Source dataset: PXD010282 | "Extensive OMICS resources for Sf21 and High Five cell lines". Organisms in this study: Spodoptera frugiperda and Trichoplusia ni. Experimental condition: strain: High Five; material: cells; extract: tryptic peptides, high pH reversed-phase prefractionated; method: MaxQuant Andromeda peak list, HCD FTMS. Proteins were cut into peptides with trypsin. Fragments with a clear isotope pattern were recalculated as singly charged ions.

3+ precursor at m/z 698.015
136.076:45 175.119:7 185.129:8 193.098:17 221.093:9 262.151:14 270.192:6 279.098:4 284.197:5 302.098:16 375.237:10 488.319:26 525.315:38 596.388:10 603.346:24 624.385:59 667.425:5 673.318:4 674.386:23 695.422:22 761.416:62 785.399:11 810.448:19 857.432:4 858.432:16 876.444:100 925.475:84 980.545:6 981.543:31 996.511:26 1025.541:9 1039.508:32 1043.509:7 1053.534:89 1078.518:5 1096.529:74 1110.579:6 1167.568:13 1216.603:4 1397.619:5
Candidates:
1. RLPSAVADN[+0.9840]AGYDSADLISR, near certain
Molecular formula: C88H142N26O33; Calculated mass: 2091.0233 Da; Matched intensity: 91%; Bond coverage: 16 of 19; Order not fixed by the main ion series: R1-L2, P3-A5
Marked peaks: 136.076 -> Imm-Y | 175.119 -> y1+ | 193.098 -> int GY-CO | 221.093 -> int GY | 262.151 -> y2+ | 270.192 -> b2+ | 279.098 -> int YD | 302.098 -> int ADN[+0.9840] | 375.237 -> y3+ | 488.319 -> y4+ | 525.315 -> b5+ | 596.388 -> a6+ | 603.346 -> y5+ | 624.385 -> b6+ | 667.425 -> a7+ | 674.386 -> y6+ | 695.422 -> b7+ | 761.416 -> y7+ | 810.448 -> b8+ | 858.432 -> y8-H2O+ | 876.444 -> y8+ | 925.475 -> b9+ | 996.511 -> b10+ | 1025.541 -> a11+ | 1039.508 -> y9+ | 1053.534 -> b11+ | 1078.518 -> y10-H2O+ | 1096.529 -> y10+ | 1167.568 -> y11+ | 1216.603 -> b12+ | 1397.619 -> y13+